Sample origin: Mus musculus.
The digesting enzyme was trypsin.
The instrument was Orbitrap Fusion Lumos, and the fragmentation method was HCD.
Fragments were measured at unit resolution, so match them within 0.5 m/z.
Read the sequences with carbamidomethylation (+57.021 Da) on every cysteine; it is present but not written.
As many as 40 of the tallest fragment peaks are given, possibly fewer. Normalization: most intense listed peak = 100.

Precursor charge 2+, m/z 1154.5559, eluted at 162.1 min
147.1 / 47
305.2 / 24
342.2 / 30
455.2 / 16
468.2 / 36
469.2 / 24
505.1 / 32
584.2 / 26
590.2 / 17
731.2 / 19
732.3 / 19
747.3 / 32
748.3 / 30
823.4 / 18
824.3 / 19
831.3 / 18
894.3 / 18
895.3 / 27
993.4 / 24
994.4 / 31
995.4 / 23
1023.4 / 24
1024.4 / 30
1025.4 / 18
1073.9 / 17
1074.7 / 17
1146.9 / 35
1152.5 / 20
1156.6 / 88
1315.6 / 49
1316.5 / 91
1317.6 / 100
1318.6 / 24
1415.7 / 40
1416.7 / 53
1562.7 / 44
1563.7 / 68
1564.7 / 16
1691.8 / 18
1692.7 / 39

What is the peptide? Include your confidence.
  YPEDLEFVYETVQNIYSAK | very strong, 99%

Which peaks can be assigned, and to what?
147.1: y1 | 305.2: y3 | 468.2: y4 | 505.1: b4 | 590.2: a5 | 747.3: b6 | 823.4: y7 | 894.3: b7 | 993.4: b8 | 1023.4: y9 | 1024.4: y17^2 | 1152.5: y10 | 1156.6: b9 | 1315.6: y11